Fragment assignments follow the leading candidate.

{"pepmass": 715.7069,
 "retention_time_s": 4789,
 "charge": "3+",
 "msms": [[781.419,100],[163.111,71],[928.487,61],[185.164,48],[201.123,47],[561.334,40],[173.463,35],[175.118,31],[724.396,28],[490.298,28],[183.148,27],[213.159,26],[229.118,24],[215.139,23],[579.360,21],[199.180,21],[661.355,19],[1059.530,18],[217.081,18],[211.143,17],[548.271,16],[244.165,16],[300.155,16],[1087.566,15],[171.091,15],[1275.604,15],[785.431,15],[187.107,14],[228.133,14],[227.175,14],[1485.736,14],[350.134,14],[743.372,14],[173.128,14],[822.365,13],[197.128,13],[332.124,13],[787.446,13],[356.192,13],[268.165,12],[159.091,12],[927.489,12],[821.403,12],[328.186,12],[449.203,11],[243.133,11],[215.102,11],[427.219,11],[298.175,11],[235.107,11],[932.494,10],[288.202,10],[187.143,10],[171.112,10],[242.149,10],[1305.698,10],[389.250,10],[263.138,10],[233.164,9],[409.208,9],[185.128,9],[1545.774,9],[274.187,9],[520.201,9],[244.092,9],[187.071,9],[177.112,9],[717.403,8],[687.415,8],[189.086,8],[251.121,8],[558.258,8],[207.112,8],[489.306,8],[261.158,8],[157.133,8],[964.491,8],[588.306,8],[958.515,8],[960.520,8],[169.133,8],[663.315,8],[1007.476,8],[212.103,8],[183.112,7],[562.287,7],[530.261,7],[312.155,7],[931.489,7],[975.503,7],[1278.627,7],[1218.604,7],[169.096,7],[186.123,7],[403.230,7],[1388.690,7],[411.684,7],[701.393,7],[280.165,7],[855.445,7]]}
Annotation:
y1: 175.118
a2: 185.164
y3-18^2: 186.123
b2: 213.159
int(PLS-18): 280.165
y2: 288.202
int(PLS): 298.175
y3: 389.250
int(PLSE): 427.219
y4: 490.298
int(PLSEM): 558.258
y5: 561.334
y6: 724.396
y13^2: 743.372
y7: 781.419
y8: 928.487
y9: 1059.530
y11: 1275.604
y12: 1388.690
y13: 1485.736
Match: VINSFVPLSEMFGYATTLR (firm)
PTMs: none
Elemental formula: C99H153N23O28S
Calculated mass: 2144.0976 Da
Precursor error: +0.6 ppm
Cleavages seen: 13 of 18
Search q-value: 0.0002
Observed mass: 2144.099 Da
Residues the ladder does not order: V1-I2, N3-V6, S9-E10

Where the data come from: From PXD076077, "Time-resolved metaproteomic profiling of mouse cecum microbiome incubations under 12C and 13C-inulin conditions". Proteolytic enzyme: trypsin. MS2 spectra: HCD, acquired on Orbitrap Fusion.